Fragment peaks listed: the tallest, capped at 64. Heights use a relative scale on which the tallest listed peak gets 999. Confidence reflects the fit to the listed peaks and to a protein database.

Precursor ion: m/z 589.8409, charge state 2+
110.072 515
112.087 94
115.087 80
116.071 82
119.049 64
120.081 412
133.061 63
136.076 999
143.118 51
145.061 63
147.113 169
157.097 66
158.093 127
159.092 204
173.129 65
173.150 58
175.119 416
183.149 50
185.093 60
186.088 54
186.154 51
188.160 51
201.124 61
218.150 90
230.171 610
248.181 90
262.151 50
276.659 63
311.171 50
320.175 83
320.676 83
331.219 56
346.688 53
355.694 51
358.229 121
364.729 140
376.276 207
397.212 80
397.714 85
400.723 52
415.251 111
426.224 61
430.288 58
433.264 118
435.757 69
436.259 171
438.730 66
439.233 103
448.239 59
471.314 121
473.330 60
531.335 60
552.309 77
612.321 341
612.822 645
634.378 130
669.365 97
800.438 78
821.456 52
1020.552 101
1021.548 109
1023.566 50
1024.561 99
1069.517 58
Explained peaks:
- y1, 175.119
- y6, 821.456
- b1, 358.229
- b2, 471.314
- b3, 634.378
- y1-NH3, 158.093
- immonium R-NH3, 112.087
- immonium Y, 136.076
- whole tag, 230.171
Peptide call: (tmt)-QIYLQER [0.85]
Intensity explained: 31%
Bond coverage: 4 of 6

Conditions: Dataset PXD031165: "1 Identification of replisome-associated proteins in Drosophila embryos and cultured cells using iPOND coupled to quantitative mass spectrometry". The origin of the sample is Drosophila melanogaster. The sample: extract: iPOND streptavidin pull-down of EdU-labelled nascent chromatin; multiplexed conditions: EdU pulse and thymidine chase replicates. The digestion used trypsin. Tandem mass spectra were obtained by HCD.